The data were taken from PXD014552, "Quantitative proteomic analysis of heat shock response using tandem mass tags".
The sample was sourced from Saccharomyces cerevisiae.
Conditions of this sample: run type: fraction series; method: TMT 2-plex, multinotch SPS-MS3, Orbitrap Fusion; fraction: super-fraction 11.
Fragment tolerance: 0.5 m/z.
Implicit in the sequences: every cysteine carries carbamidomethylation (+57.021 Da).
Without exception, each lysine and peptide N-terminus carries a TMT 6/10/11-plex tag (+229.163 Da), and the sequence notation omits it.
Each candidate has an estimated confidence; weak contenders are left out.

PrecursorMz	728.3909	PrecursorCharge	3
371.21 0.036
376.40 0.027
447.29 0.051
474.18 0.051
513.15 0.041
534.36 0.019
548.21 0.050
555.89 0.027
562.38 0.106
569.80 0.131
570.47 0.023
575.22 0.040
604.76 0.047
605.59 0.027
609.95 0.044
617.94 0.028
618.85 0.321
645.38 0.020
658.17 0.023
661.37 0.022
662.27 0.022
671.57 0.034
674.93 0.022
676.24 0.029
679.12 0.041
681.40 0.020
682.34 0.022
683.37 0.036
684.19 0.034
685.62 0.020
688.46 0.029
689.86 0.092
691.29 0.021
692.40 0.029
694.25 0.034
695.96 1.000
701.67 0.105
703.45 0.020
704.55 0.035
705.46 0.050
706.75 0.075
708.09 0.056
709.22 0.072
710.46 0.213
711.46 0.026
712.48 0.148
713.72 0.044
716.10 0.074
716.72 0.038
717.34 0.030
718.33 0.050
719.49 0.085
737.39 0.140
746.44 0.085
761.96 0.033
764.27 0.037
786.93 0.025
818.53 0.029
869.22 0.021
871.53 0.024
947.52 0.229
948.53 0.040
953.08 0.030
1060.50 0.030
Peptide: GGRT[+79.9663]ASGNIIPSSTGAAK (50%) / GGRTAS[+79.9663]GNIIPSSTGAAK (50%)
Neutral mass: 2182.151 Da
Explained peaks, assuming the first: b6-98^2 = 371.21; y1 = 376.40; y2 = 447.29; b9^2 = 562.38; b10-98^2 = 569.80; b10^2 = 618.85; b4 = 681.40; precursor-98^3 = 695.96; b13-98^2 = 705.46; y6-17 = 746.44; y8 = 947.52; y8 iso1 = 948.53; y9 = 1060.50